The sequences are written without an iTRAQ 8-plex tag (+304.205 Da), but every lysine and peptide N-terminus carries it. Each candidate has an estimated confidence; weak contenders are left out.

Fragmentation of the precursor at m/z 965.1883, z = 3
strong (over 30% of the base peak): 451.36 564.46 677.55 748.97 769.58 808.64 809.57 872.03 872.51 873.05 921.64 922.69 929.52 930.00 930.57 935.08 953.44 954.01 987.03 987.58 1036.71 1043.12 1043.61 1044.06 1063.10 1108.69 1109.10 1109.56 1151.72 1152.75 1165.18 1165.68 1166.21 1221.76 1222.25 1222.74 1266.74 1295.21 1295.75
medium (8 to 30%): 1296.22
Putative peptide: IITHPNFN[+0.9840]GNTLDN[+0.9840]DIMLIK - likely; or IITHPNFNGN[+0.9840]TLDN[+0.9840]DIMLIK - unlikely; or IITHPN[+0.9840]FNGNTLDN[+0.9840]DIMLIK - unlikely
The peaks do not settle the modification site.
Measured neutral mass: 2892.543 Da
Fragment ions, assuming the first:
- y1, 451.36
- y2, 564.46
- y3, 677.55
- y4, 808.64
- y5, 921.64
- y6, 1036.71
- y7, 1151.72
- y8, 1266.74
- y16²⁺, 1063.10
- b4, 769.58
- b13²⁺, 872.03
- b14²⁺, 929.52
- b15²⁺, 987.03
- b16²⁺, 1043.61
- b17²⁺, 1109.10
- b18²⁺, 1165.68
- b19²⁺, 1222.25
- y4+i, 809.57
- y5+i, 922.69
- y7+i, 1152.75

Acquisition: The sample was prepared from Rattus norvegicus. Conditions of this sample: strain: Sprague Dawley; material: primary neonatal cardiomyocytes; treatment: anti-Flag immunoprecipitation; medium: DMEM/F12 with 10% fetal bovine serum; mixed conditions: 3 Flag-MEF2A transfected and 3 non-transfected control IPs. Proteolysis was carried out with trypsin. Peptides were fragmented with CID and the spectra were recorded on Orbitrap Fusion. Fragments were measured at unit resolution, so match them within 0.5 m/z.